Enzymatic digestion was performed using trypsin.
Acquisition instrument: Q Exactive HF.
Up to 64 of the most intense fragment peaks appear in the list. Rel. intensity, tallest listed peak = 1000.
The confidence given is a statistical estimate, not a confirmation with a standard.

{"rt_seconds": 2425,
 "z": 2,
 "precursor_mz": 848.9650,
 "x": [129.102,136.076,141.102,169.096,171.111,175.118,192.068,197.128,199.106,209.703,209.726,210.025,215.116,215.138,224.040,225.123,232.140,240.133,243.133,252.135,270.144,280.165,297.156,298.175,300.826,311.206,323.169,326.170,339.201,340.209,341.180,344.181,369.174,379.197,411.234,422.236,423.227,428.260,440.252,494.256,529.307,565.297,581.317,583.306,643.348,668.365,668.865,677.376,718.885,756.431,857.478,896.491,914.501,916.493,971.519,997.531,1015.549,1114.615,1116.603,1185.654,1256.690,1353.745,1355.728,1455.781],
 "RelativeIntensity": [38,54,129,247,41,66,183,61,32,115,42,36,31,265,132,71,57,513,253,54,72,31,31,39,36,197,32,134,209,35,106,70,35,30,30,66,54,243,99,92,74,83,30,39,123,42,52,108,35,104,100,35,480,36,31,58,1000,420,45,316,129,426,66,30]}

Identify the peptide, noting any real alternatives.
1. ELTPAAVTGTLNTPVGR (0.99)

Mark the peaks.
141.102 PA-CO internal, 169.096 PA internal, 171.111 AV internal, 175.118 y1, 197.128 PV internal, 199.106 TP internal, 215.116 y2-NH3, 215.138 a2, 225.123 b2-H2O, 232.140 y2, 240.133 PAA internal, 243.133 b2, 252.135 TPA-H2O internal, 270.144 TPA internal, 280.165 TPV-H2O internal, 298.175 TPV internal, 326.170 b3-H2O, 339.201 PAAV internal, 341.180 TPAA internal, 344.181 b3, 411.234 y4-NH3, 428.260 y4, 440.252 PAAVT internal, 494.256 b5-H2O, 529.307 y5, 565.297 b6-H2O, 583.306 b6, 643.348 y6, 668.365 y14-H2O^2, 668.865 y14-NH3^2, 677.376 y14^2, 756.431 y7, 857.478 y8, 896.491 y9-H2O, 914.501 y9, 997.531 y10-H2O, 1015.549 y10, 1114.615 y11, 1185.654 y12, 1256.690 y13, 1353.745 y14

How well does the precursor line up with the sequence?
Computed m/z 848.9651, giving -0.1 ppm error.

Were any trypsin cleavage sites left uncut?
There are none.

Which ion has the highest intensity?
The peak at m/z 1015.549 comes from y10, that is, the last 10 residues (TGTLNTPVGR), charge 1+.